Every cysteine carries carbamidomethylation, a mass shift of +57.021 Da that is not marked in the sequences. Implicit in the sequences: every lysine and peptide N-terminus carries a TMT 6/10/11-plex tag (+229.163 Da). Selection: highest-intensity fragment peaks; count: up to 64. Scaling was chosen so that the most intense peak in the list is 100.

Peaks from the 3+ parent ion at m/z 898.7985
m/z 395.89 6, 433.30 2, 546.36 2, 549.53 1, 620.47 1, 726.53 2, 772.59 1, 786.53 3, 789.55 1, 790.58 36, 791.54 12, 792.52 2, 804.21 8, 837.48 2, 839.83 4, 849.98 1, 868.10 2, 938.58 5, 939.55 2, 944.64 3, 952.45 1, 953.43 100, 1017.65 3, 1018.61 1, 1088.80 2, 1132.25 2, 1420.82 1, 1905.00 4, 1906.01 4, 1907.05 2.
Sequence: GYVAGCTPQEQWANIPM(+15.99)IGK
Probability: 0.99
PTMs: oxidation on M17; Formula: C114[13C]8H190N28[15N]2O34S2; Monoisotopic mass: 2693.3711 Da; Precursor mass error: +0.9 ppm; Backbone bonds with an ion: 8 of 19; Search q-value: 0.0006; Organism: Pelagomonas calceolata; Neutral mass: 2693.374 Da; Order not fixed by the main ion series: G1-A4, G5-C6, P8-Q11, N14-I15, P16-I18, G19-K20
What each peak is:
m/z 395.89 6 "y5 2+", 433.30 2 "y2", 546.36 2 "none", 549.53 1 "none", 620.47 1 "b4", 726.53 2 "none", 772.59 1 "none", 786.53 3 "none", 789.55 1 "none", 790.58 36 "y5", 791.54 12 "y5 iso1", 792.52 2 "none", 804.21 8 "b12 2+", 837.48 2 "b6", 839.83 4 "b13 2+", 849.98 1 "none", 868.10 2 "none", 938.58 5 "b7", 939.55 2 "b7 iso1", 944.64 3 "none", 952.45 1 "none", 953.43 100 "b15 2+", 1017.65 3 "y7", 1018.61 1 "y7 iso1", 1088.80 2 "y8", 1132.25 2 "none", 1420.82 1 "b11", 1905.00 4 "b15", 1906.01 4 "b15 iso1", 1907.05 2 "none".

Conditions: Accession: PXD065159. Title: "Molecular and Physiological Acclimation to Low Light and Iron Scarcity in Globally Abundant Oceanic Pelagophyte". Material from Pelagomonas calceolata was analysed. The digesting enzyme was trypsin. Mass spectrometer: LTQ Orbitrap Velos. Fragmentation method: CID. Fragments were measured at unit resolution, so match them within 0.5 m/z.